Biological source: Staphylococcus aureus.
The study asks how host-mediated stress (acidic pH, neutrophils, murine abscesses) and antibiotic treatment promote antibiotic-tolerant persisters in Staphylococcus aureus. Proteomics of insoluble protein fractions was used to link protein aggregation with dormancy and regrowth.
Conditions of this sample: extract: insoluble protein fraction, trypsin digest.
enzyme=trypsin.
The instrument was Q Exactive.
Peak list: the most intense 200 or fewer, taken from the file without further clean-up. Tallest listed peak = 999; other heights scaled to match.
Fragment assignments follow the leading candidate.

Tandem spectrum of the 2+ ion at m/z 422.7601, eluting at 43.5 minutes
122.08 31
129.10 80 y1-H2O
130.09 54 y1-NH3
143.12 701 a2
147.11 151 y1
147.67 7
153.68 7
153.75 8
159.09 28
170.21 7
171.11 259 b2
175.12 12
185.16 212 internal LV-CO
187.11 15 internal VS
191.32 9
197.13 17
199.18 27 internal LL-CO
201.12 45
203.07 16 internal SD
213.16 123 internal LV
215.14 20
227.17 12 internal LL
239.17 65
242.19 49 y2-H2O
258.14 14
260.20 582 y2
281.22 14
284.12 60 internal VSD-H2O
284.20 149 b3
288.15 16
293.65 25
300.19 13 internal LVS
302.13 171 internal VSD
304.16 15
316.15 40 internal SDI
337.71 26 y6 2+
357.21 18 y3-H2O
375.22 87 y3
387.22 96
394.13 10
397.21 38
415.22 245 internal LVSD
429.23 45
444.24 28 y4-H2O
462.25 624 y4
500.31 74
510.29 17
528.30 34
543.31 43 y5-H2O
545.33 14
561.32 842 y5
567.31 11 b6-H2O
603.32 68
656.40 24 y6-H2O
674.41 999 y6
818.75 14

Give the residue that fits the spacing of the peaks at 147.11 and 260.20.
The gap is 113.09, which matches leucine or isoleucine (L/I), residue mass 113.08.

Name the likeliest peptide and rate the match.
* GLLVSDIK, confident, 99%